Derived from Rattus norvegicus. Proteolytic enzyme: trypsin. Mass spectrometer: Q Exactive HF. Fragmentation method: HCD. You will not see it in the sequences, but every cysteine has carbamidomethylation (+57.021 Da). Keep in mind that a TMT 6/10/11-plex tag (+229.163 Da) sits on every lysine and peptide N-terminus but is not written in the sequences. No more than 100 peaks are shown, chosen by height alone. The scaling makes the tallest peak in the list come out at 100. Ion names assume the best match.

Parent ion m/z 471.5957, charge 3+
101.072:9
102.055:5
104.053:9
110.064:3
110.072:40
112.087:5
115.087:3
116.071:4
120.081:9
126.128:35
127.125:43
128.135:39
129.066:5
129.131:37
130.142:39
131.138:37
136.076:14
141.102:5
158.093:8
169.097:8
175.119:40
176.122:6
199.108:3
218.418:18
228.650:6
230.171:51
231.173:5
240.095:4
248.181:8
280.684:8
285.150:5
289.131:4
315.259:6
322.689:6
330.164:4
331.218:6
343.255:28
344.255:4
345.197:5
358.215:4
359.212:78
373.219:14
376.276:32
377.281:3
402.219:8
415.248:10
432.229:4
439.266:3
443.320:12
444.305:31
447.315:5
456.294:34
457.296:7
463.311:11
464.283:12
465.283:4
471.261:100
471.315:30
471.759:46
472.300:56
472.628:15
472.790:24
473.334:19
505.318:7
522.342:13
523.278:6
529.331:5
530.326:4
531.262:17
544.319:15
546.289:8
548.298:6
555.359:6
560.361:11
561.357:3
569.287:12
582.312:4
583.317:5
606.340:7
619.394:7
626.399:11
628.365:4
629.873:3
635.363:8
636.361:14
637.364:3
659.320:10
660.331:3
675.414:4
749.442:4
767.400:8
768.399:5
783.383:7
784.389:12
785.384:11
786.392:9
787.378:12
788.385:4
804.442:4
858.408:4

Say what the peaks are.
y1 175.119, y4 456.294, y4²⁺ 228.650, y5 555.359, y6 626.399, b1 345.197, b2 402.219, b3 531.262, b4 659.320, b5 787.378, b6 858.408, y1-NH3 158.093, y4-NH3 439.266, imm(Q) 101.072, imm(E) 102.055, imm(R-NH3) 112.087, tag ion 230.171, tag reporter 126.128, tag reporter 127.125, tag reporter 128.135, tag reporter 129.131, tag reporter 130.142, tag reporter 131.138, y1 M+1 176.122, tag ion M+1 231.173, y4 M+1 457.296, b5 M+1 788.385

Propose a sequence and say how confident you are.
N[+0.9840]GEQQAVPALR (0.99)

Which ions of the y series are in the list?
y1, y4, y5 and y6.

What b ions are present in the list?
b1, b2, b3, b4, b5 and b6.

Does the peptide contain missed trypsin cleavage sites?
No site was missed.

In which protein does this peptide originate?
Protein disulfide-isomerase A5 (Pdia5, Q5I0H9), residues 358 to 368.